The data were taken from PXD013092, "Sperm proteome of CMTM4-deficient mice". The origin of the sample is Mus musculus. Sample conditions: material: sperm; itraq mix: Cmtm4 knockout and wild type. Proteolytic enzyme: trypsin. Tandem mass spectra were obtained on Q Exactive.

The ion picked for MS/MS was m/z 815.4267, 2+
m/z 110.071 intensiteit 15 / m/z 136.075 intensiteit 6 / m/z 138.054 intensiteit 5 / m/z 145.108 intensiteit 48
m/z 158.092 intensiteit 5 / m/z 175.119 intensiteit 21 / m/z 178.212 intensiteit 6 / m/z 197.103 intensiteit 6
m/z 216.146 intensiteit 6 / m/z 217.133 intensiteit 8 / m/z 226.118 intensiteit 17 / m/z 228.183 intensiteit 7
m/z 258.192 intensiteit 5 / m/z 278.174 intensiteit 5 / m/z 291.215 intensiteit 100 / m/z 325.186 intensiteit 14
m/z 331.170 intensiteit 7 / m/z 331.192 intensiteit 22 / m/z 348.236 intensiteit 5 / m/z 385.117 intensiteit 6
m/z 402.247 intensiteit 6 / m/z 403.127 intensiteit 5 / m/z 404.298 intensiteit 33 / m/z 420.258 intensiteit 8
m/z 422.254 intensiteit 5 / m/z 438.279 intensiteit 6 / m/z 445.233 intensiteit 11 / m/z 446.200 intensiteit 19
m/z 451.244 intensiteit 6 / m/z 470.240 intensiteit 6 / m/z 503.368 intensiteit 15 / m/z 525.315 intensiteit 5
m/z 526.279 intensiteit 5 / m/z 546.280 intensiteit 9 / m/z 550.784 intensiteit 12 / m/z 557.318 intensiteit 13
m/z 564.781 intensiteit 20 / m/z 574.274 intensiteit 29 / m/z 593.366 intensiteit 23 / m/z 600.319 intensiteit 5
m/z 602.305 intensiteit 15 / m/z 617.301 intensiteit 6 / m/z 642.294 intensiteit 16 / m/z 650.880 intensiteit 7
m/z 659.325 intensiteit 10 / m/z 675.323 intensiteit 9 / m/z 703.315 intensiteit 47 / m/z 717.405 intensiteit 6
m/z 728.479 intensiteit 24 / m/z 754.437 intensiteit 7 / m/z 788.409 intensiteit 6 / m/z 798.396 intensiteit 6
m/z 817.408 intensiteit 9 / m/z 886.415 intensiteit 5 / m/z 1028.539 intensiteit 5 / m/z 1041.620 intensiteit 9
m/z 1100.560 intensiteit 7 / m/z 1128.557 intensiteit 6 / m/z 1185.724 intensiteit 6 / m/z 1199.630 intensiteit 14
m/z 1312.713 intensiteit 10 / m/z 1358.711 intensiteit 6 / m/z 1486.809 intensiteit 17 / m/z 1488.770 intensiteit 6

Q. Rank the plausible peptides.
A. [iTRAQ4plex]-WGVDLQTEHEK[iTRAQ4plex] (confidence 99%)

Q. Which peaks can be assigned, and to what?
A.
y1	291.215
y2	420.258
y3	557.318
y7	1028.539
b1	331.192
b4	602.305
y2-18	402.247
immonium H	110.071
intact tag	145.108